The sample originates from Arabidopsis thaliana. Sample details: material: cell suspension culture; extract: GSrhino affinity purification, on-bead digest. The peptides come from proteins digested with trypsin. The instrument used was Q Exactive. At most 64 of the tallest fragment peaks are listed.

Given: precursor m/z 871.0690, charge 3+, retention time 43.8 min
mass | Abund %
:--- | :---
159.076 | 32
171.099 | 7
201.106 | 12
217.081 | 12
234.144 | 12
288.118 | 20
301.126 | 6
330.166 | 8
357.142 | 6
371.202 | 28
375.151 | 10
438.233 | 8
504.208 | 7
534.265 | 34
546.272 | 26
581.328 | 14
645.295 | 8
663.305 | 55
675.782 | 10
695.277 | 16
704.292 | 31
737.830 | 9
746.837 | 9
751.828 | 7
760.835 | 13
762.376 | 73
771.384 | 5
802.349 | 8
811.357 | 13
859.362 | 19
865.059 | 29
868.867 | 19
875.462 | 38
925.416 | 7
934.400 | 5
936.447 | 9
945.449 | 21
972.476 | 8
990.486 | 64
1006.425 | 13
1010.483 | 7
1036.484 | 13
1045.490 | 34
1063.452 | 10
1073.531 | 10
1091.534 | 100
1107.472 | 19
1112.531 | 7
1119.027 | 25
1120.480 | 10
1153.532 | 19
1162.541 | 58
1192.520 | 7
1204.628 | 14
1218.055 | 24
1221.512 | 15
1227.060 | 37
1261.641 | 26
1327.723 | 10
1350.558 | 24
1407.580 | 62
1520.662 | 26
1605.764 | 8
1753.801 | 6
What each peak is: b_2 at 159.076, int. ES at 217.081, y_2 at 234.144, b_3 at 288.118, int. YH at 301.126, int. LTD at 330.166, b_4-H2O at 357.142, y_3 at 371.202, b_4 at 375.151, y_7++ at 438.233, b_5-H2O at 504.208, y_4 at 534.265, y_9++ at 546.272, y_5-H2O at 645.295, y_5 at 663.305, b_12++ at 675.782, b_13++ at 704.292, b_14-H2O++ at 751.828, b_14++ at 760.835, y_6 at 762.376, b_15-H2O++ at 802.349, b_15++ at 811.357, b_8 at 859.362, p-H2O+++ at 865.059, b_16++ at 868.867, y_7 at 875.462, b_17++ at 925.416, y_16-H2O++ at 936.447, y_16++ at 945.449, y_8-H2O at 972.476, y_8 at 990.486, b_9 at 1006.425, y_18-H2O++ at 1036.484, y_18++ at 1045.490, y_9-H2O at 1073.531, y_9 at 1091.534, b_10 at 1107.472, y_19++ at 1119.027, y_20-H2O++ at 1153.532, y_20++ at 1162.541, y_10 at 1204.628, y_21-H2O++ at 1218.055, b_11 at 1221.512, y_21++ at 1227.060, y_11 at 1261.641, b_12 at 1350.558, b_13 at 1407.580, b_14 at 1520.662, y_14 at 1605.764
Proposed sequence: SAESFAEHFTNEGLTDLVEYHSK
ID confidence: 0.99
Precursor mass error: -0.9 ppm
Cleavages seen: 19 of 22
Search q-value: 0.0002
Observed mass: 2610.185 Da
Order not fixed by the main ion series: S1-A2, A6-E7, S22-K23